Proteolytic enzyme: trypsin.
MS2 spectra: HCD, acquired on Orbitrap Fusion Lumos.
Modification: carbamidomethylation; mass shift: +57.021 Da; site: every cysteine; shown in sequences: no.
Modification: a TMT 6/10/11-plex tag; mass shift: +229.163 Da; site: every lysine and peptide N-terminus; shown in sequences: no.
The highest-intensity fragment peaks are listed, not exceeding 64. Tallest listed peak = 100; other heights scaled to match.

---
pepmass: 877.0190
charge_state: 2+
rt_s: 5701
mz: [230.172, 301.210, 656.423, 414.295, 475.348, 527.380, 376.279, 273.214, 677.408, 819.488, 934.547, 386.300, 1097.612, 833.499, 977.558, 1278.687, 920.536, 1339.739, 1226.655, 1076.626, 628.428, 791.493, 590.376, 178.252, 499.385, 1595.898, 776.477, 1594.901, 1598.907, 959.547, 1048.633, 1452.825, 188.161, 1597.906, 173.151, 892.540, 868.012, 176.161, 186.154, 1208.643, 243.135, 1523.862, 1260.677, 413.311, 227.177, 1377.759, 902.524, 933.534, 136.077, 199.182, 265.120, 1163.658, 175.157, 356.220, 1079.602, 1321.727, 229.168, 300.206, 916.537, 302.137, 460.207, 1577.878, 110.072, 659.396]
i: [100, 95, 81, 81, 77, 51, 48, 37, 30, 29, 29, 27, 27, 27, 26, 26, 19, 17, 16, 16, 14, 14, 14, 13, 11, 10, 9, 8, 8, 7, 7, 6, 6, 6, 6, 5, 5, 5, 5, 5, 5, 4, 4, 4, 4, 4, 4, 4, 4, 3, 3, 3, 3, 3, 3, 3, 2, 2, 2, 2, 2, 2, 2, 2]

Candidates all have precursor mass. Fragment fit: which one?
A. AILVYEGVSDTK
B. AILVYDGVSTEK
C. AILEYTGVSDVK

Option C.

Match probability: 99%
Identified fragments: 230.17 tag ion, 301.21 b1, 656.42 b4, 414.30 b2, 475.35 y2, 527.38 b3, 376.28 y1, 273.21 a1, 677.41 y4, 819.49 b5, 934.55 y7, 386.30 a2, 1097.61 y8, 833.50 y6, 977.56 b7, 1278.69 b10, 920.54 b6, 1339.74 y10, 1226.66 y9, 1076.63 b8, 628.43 a4, 791.49 a5, 590.38 y3, 499.39 a3, 776.48 y5, 959.55 b7-H2O, 1048.63 a8, 1452.83 y11, 892.54 a6, 868.01 prec-H2O^2+, 1208.64 y9-H2O, 243.14 internal LE, 1260.68 b10-H2O, 227.18 internal IL, 1377.76 b11, 902.52 b6-H2O, 136.08 Imm-Y, 199.18 internal IL-CO, 265.12 internal YT, 1163.66 b9, 356.22 internal ILE, 1079.60 y8-H2O, 1321.73 y10-H2O, 916.54 y7-H2O, 302.14 internal VSD, 659.40 y4-H2O